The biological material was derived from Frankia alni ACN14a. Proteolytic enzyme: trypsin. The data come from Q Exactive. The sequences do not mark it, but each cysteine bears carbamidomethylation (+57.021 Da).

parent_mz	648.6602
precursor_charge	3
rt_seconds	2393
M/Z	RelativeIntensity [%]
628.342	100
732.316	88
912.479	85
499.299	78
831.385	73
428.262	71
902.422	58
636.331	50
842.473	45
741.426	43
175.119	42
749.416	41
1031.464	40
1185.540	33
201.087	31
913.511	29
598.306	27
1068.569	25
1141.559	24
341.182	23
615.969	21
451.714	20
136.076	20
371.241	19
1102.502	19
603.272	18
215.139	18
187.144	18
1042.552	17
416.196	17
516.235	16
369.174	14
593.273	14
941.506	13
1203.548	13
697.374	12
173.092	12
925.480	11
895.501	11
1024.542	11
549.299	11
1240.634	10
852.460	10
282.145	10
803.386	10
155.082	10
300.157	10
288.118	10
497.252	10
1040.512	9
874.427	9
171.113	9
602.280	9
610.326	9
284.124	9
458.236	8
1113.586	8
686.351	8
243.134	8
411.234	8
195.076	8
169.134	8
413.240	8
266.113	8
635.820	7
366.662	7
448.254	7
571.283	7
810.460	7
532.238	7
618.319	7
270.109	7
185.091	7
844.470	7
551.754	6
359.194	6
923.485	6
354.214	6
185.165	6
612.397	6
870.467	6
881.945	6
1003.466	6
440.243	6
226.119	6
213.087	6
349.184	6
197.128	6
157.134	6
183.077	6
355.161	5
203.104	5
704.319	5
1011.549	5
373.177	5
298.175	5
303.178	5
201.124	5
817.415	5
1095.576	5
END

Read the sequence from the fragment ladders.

With m/z 648.6602 and charge 3+, the precursor has a neutral mass of 1942.959 Da.

The y ladder begins at 19.018 (water plus a proton) and is read from the C-terminus:
y1 175.119: +156.101 = R
y3 371.241: +196.122 = a gap (could be P + V, in either order)
y4 428.262: +57.021 = G
y5 499.299: +71.037 = A
y6 628.342: +129.043 = E
y7 741.426: +113.084 = L/I
y8 842.473: +101.047 = T
y9 913.511: +71.038 = A
y10 1042.552: +129.041 = E
y11 1113.586: +71.034 = A
Taking the last y ion from MH+ leaves 830.38 = a gap, not read here

b ladder, starting at 1.007 for a proton, read from the N-terminus:
b 603.272: +602.265 = a gap, not read here
b 732.316: +129.044 = E
b 831.385: +99.069 = V
b 902.422: +71.037 = A
b 1031.464: +129.042 = E
b 1102.502: +71.038 = A
b 1203.548: +101.046 = T

These steps get as far as <gap 602.265>EVAEATLEAG<gap 196.122>R, leaving the gaps open. I and L are not distinguished.

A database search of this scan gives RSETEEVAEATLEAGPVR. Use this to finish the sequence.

- RSETE: calculated 602.266, observed 602.265
- PV: calculated 196.121, observed 196.122
Calculated mass 1942.960 Da; observed 1942.959 Da.

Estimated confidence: almost certain
Peak labels:
| m/z | ion |
|---|---|
| 155.082 | int(GP) |
| 169.134 | int(PV-CO) |
| 171.113 | int(VA) |
| 173.092 | int(AT) |
| 175.119 | y1 |
| 183.077 | int(AE-H2O) |
| 187.144 | int(TL-CO) |
| 197.128 | int(PV) |
| 201.087 | int(AE) |
| 215.139 | int(TL) |
| 226.119 | int(AGP) |
| 243.134 | int(LE) |
| 282.145 | int(EVA-H2O) |
| 300.157 | int(EVA) |
| 354.214 | y3-NH3 |
| 355.161 | int(EAGP) |
| 366.662 | b6++ |
| 371.241 | y3 |
| 411.234 | y4-NH3 |
| 416.196 | b7++ |
| 428.262 | y4 |
| 448.254 | y9-H2O++ |
| 451.714 | b8++ |
| 499.299 | y5 |
| 516.235 | b9++ |
| 551.754 | b10++ |
| 593.273 | b11-H2O++ |
| 602.280 | b11++ |
| 603.272 | b5 |
| 610.326 | y6-H2O |
| 628.342 | y6 |
| 704.319 | a6 |
| 732.316 | b6 |
| 741.426 | y7 |
| 803.386 | a7 |
| 831.385 | b7 |
| 842.473 | y8 |
| 874.427 | a8 |
| 895.501 | y9-H2O |
| 902.422 | b8 |
| 913.511 | y9 |
| 1003.466 | a9 |
| 1024.542 | y10-H2O |
| 1031.464 | b9 |
| 1042.552 | y10 |
| 1095.576 | y11-H2O |
| 1102.502 | b10 |
| 1113.586 | y11 |
| 1185.540 | b11-H2O |
| 1203.548 | b11 |